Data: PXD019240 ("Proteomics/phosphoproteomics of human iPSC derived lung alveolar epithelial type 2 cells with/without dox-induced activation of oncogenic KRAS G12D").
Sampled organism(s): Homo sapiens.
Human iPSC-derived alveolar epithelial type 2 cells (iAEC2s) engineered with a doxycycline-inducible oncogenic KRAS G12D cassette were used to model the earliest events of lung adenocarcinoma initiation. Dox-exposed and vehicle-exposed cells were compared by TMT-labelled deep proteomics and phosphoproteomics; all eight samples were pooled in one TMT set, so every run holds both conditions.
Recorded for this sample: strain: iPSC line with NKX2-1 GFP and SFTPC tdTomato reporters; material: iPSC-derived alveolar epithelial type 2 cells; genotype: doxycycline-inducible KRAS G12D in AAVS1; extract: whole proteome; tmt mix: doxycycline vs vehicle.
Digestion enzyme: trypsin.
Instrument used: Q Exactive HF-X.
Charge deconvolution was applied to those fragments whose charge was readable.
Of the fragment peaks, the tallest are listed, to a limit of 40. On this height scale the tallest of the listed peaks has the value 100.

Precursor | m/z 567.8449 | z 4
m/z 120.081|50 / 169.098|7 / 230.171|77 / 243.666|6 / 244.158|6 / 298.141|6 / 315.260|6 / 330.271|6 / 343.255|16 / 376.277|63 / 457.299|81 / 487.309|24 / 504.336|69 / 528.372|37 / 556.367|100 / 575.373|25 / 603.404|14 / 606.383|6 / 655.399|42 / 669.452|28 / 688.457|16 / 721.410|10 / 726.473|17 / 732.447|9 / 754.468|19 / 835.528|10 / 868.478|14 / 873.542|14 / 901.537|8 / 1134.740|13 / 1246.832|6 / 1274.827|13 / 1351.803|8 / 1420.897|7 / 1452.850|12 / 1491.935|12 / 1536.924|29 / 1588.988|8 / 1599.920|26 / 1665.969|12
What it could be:
1) (tmt)-LNVIFTK(tmt)FDEVQK(tmt) (confidence 99%)
Modified residues: a TMT 6/10/11-plex tag on the N-terminus, a TMT 6/10/11-plex tag on K7 and a TMT 6/10/11-plex tag on K13; Bond coverage: 11 of 12; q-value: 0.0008; Protein match: CLIP-associating protein 1 (CLASP1, Q7Z460); Protein positions: 216-228; Precursor neutral mass: 2267.350 Da
Peak assignments: 376.277 y1 +K(tmt) | 504.336 y2 +Q | 603.404 y3 +V | 732.447 y4 +E | 1351.803 y7 +K(tmt)FD | 1452.850 y8 +T | 1599.920 y9 +F | 343.255 b1 +(tmt)-L | 457.299 b2 +N | 556.367 b3 +V | 669.452 b4 +I | 1274.827 b7 +FTK(tmt) | 1536.924 b9 +FD | 1665.969 b10 +E | 487.309 y2-NH3 | 244.158 y2-NH3++ | 315.260 a1 | 528.372 a3 | 1246.832 a7 | 606.383 internal-FTK(tmt) | 721.410 internal-TK(tmt)FD | 120.081 imm. F | 230.171 intact tag